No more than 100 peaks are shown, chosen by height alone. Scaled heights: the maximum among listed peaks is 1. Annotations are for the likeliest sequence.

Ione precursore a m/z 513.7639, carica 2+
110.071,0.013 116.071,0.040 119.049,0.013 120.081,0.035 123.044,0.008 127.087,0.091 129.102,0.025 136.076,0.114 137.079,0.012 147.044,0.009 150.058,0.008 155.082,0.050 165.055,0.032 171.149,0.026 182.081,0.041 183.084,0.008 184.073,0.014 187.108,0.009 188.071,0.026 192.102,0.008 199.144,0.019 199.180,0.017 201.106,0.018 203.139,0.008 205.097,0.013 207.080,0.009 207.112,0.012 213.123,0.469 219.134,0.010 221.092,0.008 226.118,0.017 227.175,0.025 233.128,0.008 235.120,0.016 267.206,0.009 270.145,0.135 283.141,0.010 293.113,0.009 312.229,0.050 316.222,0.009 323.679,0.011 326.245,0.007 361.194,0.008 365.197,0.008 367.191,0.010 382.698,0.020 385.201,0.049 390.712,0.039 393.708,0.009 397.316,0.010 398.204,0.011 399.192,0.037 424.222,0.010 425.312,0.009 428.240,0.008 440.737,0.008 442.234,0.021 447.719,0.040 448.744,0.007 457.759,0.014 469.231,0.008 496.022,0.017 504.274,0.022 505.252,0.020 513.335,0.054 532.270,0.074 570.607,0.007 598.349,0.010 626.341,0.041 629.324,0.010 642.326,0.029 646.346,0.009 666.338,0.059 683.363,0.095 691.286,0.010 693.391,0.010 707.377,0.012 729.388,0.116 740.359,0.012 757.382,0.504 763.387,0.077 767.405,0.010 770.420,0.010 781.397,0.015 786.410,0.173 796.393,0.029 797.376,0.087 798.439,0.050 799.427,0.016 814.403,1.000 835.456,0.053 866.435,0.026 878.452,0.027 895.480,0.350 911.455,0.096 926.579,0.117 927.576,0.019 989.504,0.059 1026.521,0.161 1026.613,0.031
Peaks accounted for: 116.07 (y1 +P); 213.12 (y2 +P); 270.15 (y3 +G); 398.20 (y4 +Q); 642.33 (y6 +FP); 895.48 (y8 +PR); 385.20 (b3 +MPR); 532.27 (b4 +F); 629.32 (b5 +P); 757.38 (b6 +Q); 814.40 (b7 +G); 911.46 (b8 +P); 781.40 (y7-NH3); 878.45 (y8-NH3); 367.19 (b3-H2O); 740.36 (b6-NH3); 796.39 (b7-H2O); 797.38 (b7-NH3); 399.19 (b7-NH3^2); 447.72 (b8-NH3^2); 201.11 (a2); 504.27 (a4); 729.39 (a6); 786.41 (a7); 505.25 (p-NH3^2); 1026.52 (p); 127.09 (GP-CO internal); 155.08 (GP internal); 226.12 (PQ internal); 283.14 (PQG internal); 626.34 (PRFPQ internal); 683.36 (PRFPQG internal); 120.08 (imm(F))
Best hit: MPRFPQGPP
Estimated probability: 0.99
PTMs: none
Monoisotopic mass: 1025.5117 Da
Precursor error: +1.5 ppm
Explained intensity: 73%
Bond coverage: 7 of 8
Organism: Homo sapiens
Neutral mass: 1025.513 Da

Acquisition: Species sampled: Homo sapiens. The sample: material: primary tumor tissue (colon); clinical group: colorectal adenocarcinoma; extract: HLA class I peptides (W6/32 immunoprecipitation). No protease was added before measurement. Acquisition instrument: Orbitrap Ascend.